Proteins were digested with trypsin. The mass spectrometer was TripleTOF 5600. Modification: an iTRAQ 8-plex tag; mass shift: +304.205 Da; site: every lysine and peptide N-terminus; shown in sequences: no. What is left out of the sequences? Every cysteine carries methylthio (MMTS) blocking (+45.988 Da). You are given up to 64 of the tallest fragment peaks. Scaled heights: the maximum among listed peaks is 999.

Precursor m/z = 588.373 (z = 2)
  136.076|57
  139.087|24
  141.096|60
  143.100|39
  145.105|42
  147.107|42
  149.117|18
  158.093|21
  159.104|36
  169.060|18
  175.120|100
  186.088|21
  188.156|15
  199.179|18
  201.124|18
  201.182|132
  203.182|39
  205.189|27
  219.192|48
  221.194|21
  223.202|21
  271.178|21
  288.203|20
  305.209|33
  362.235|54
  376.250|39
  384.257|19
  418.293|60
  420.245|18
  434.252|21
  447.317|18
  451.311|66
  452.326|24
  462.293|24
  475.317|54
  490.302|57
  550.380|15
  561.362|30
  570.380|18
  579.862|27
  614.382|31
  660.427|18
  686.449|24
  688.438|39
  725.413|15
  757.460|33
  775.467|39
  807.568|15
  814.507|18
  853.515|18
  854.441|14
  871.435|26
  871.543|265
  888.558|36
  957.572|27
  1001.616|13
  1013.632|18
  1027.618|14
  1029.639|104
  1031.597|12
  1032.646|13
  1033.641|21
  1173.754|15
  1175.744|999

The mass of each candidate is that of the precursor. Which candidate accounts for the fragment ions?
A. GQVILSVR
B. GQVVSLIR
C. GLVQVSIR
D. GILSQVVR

B; GQVVSLIR.

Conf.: high
Annotated peaks: y1-NH3 158.093 | y1 175.120 | y2-NH3 271.178 | y2 288.203 | b1 362.235 | y3-NH3 384.257 | a2 462.293 | b2 490.302 | a3 561.362 | parent-NH3++ 579.862 | y6 686.449 | b4 688.438 | b5-H2O 757.460 | b5 775.467 | y7 814.507 | b6 888.558 | b7 1001.616 | parent 1175.744